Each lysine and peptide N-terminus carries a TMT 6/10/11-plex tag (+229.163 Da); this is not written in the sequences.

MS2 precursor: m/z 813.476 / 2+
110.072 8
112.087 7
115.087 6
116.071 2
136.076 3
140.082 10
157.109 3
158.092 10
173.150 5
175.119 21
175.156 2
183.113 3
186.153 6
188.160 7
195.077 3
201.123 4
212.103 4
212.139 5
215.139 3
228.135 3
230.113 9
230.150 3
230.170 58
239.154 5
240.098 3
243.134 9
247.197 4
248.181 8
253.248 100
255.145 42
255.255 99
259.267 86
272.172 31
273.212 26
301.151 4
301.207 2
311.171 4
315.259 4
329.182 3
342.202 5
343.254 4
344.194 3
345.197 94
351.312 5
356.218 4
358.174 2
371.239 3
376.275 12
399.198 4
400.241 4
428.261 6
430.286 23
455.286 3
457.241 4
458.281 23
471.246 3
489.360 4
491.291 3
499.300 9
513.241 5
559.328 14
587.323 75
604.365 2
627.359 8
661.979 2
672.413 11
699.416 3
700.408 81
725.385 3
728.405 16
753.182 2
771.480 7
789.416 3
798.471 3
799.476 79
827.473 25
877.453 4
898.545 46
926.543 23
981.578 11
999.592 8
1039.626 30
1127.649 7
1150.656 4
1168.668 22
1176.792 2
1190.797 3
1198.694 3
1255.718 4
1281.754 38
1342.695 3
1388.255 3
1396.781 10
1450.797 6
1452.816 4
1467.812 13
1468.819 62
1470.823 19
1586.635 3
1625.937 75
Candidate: DIELVVTQAGVPR
Estimated probability: 99%
Also possible: none found
PTMs: only the fixed ones
Chemical formula: C69[13C]4H125N18[15N]O22
Calculated mass: 1624.9351 Da
Intensity explained: 62%
Protein's organism: Pisum sativum
Order not fixed by the main ion series: none
Matched peaks: immonium R-NH3 at 112.087 | y1-H2O at 157.109 | y1-NH3 at 158.092 | y1 at 175.119 | int(VT-H2O) at 183.113 | int(VT) at 201.123 | int(TQ-H2O) at 212.103 | int(IE-CO) at 215.139 | int(AGV) at 228.135 | int(TQ) at 230.113 | intact tag at 230.170 | int(IE) at 243.134 | y2-NH3 at 255.145 | y2 at 272.172 | int(TQA) at 301.151 | int(VTQ-H2O) at 311.171 | int(VTQ) at 329.182 | int(ELV) at 342.202 | b1 at 345.197 | int(IEL) at 356.218 | int(TQAG) at 358.174 | y3 at 371.239 | y4 at 428.261 | a2 at 430.286 | int(IELV) at 455.286 | b2 at 458.281 | y5 at 499.300 | a3 at 559.328 | b3 at 587.323 | y6 at 627.359 | a4 at 672.413 | b4 at 700.408 | y7 at 728.405 | a5 at 771.480 | b5 at 799.476 | y8 at 827.473 | b6 at 898.545 | y9 at 926.543 | b7-H2O at 981.578 | b7 at 999.592 | y10 at 1039.626 | b8 at 1127.649 | y11-H2O at 1150.656 | y11 at 1168.668 | b9 at 1198.694 | b10 at 1255.718 | y12 at 1281.754 | precursor at 1625.937

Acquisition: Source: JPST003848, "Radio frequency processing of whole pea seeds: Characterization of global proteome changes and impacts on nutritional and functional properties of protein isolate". Material from Lathyrus oleraceus subsp. oleraceus was analysed. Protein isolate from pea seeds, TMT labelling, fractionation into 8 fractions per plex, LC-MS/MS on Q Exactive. The digestion used trypsin. Instrument: Q Exactive.